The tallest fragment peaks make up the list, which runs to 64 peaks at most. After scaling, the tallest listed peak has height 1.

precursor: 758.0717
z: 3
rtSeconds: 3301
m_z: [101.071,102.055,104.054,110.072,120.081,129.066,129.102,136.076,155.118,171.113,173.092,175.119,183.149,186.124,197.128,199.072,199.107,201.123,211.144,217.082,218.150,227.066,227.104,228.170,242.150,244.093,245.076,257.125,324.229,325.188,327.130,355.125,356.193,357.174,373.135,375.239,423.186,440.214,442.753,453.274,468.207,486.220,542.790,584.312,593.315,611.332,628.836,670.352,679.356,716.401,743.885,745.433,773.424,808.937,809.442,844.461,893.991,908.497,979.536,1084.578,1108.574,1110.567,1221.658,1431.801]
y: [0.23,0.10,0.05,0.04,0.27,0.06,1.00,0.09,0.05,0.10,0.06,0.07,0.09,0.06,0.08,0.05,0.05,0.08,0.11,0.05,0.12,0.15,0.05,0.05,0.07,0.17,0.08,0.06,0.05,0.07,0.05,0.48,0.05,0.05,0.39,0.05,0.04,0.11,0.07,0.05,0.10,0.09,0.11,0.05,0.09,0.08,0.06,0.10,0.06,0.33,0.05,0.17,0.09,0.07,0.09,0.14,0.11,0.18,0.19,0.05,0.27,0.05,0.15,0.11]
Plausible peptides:
1) EDQIVAANPLLEAYGNAKTVR (99%)
Mods: none
Chemical formula: C99H162N28O33
Theoretical neutral mass: 2271.1859 Da
Bond coverage: 14 of 20
Measured neutral mass: 2271.193 Da
Assigned peaks:
  175.119 y1
  375.239 y3
  745.433 y7
  908.497 y8
  979.536 y9
  1108.574 y10
  1221.658 y11
  611.332 y11++
  1431.801 y13
  716.401 y13++
  773.424 y14++
  808.937 y15++
  844.461 y16++
  893.991 y17++
  245.076 b2
  373.135 b3
  486.220 b4
  227.066 b2-H2O
  355.125 b3-H2O
  468.207 b4-H2O
  102.055 a1
  217.082 a2
  171.113 internal VA
  183.149 internal PL-CO
  201.123 internal TV
  211.144 internal PL
  242.150 internal QI
  244.093 internal DQ
  257.125 internal AAN
  324.229 internal PLL
  325.188 internal NPL
  356.193 internal VAAN
  453.274 internal PLLE
  101.071 Q immonium
  136.076 Y immonium
  809.442 y15++ isotope

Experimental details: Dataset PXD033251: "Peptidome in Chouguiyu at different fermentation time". Organism: Siniperca chuatsi. The sample: material: fermented fish (Chouguiyu); treatment: spontaneous fermentation; time: 8 days fermentation; extract: peptide extract (0.01 M HCl, ethanol deproteinised). The peptides were measured without protease digestion. Note that the data were acquired on Q Exactive HF with HCD fragmentation.